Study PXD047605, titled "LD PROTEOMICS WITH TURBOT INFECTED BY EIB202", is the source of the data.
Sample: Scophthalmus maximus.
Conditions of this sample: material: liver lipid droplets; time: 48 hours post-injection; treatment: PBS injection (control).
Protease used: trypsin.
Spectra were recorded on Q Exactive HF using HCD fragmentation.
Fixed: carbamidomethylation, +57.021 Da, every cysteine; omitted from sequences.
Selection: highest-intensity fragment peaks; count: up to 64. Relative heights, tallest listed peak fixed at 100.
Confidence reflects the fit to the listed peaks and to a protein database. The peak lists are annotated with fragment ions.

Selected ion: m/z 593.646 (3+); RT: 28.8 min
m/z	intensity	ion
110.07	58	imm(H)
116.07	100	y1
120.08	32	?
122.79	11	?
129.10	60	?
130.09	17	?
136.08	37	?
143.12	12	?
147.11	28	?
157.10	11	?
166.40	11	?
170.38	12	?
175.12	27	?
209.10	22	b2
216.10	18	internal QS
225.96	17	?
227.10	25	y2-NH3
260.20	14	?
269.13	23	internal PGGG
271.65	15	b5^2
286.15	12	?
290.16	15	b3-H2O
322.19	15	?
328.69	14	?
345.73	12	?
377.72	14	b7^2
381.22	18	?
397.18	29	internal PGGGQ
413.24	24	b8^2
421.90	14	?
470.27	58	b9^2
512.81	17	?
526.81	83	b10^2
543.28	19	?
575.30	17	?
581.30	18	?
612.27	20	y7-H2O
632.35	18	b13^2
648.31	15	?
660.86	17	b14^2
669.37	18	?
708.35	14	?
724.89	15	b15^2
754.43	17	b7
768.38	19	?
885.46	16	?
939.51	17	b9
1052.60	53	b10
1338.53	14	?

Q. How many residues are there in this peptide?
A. 18 amino acid residues.

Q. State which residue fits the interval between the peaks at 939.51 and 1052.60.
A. The gap is 113.09, which matches leucine or isoleucine (L/I), residue mass 113.08.

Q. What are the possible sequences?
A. HAVPHLVANLPGGGQSQP (prob. 0.99)

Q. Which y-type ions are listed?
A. y1.

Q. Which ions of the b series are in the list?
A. b2, b5, b7, b8, b9, b10, b13, b14 and b15.

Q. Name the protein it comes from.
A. Catenin delta-1-like (F2P81_010799, A0A6A4SYS6), residues 740 to 757; number of other genes with the same peptide: 2.

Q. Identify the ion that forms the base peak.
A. The annotation at m/z 116.07 is y1, which stands for the last residue (P), charge 1+.